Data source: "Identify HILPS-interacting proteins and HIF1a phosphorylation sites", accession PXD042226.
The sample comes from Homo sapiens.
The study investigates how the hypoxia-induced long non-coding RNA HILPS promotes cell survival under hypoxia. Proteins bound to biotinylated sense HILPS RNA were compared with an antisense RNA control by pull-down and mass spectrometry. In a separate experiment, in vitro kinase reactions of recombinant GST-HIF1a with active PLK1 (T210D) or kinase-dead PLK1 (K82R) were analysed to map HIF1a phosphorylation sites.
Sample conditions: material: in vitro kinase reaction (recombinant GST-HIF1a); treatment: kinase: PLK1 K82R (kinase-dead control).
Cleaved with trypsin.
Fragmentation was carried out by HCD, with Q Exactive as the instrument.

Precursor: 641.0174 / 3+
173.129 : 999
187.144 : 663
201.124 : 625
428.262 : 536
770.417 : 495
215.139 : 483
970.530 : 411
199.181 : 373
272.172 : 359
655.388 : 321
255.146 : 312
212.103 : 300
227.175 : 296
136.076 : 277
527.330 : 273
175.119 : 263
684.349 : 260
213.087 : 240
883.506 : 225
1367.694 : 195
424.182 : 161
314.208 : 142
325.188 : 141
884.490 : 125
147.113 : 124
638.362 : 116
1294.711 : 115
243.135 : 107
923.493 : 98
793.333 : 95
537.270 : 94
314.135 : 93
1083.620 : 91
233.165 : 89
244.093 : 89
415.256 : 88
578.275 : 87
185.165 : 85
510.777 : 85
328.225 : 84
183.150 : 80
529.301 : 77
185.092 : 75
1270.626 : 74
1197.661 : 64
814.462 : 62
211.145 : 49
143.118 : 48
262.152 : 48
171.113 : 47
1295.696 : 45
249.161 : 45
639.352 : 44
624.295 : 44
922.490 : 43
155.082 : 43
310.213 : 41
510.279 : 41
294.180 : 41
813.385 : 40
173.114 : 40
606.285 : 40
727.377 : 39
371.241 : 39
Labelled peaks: 175.119 is y1 | 272.172 is y2 | 371.241 is y3 | 428.262 is y4 | 527.330 is y5 | 655.388 is y6 | 770.417 is y7 | 883.506 is y8 | 970.530 is y9 | 1083.620 is y10 | 1197.661 is y11 | 1294.711 is y12 | 201.124 is b2 | 314.208 is b3 | 415.256 is b4 | 255.146 is y2-NH3 | 638.362 is y6-NH3 | 639.352 is y12-NH3++ | 173.129 is a2 | 185.092 is internal PD-CO | 187.144 is internal IT-CO | 212.103 is internal PN | 213.087 is internal PD | 215.139 is internal IT | 244.093 is internal DQ | 314.135 is internal TPD | 325.188 is internal PNL | 424.182 is internal PDPN | 537.270 is internal PDPNL | 624.295 is internal PDPNLS
First choice: TVITPDPNLSIDQVGVPR [99%]
Formula: C84H141N23O28
Calculated monoisotopic mass: 1920.0316 Da
Matched intensity: 70%
Bond coverage: 15 of 17
Protein: DNA-directed RNA polymerase II subunit RPB1 (POLR2A, P24928)
Species: Homo sapiens
Order not shown by the fragments: T1-V2, P5-D6